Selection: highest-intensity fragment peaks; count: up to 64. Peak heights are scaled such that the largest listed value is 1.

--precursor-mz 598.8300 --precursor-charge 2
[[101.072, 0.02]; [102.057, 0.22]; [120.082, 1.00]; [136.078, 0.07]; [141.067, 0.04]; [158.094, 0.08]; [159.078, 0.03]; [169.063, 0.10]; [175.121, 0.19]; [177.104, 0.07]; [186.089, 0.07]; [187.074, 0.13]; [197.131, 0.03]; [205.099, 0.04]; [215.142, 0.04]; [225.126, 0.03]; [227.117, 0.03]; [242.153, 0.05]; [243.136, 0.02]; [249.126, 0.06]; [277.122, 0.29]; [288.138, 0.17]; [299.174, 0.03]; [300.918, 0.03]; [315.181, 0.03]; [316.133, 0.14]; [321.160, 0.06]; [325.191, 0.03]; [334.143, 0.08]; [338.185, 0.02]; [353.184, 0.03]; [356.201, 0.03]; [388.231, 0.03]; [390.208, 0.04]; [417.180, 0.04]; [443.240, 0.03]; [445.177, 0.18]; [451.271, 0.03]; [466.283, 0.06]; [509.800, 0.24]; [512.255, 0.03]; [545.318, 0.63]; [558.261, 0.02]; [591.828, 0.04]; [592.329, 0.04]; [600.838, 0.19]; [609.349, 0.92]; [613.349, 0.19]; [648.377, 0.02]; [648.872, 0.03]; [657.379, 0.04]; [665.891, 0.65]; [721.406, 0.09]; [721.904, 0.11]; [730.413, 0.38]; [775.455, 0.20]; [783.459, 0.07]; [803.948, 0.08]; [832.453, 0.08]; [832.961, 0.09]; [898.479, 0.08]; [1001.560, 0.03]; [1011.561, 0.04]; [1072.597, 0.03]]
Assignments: 175.121 [y1 +R], 613.349 [y5], 783.459 [y7 +GL], 898.479 [y8 +D], 1011.561 [y9 +L], 186.089 [b2 +NA], 299.174 [b3 +L], 169.063 [b2-NH3], 158.094 [a2]
Matches:
1) NALDGLPINNR, probability 90%
Mods: none; Elemental formula: C50H85N17O17; Bonds covered: 5 of 10; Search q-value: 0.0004; Neutral mass: 1195.645 Da

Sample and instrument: The sample: material: bacterial cells; medium: meat simulation medium; time: exponential growth phase. The protein sample was treated with trypsin for digestion. Which instrument and fragmentation? Q Exactive HF-X and HCD.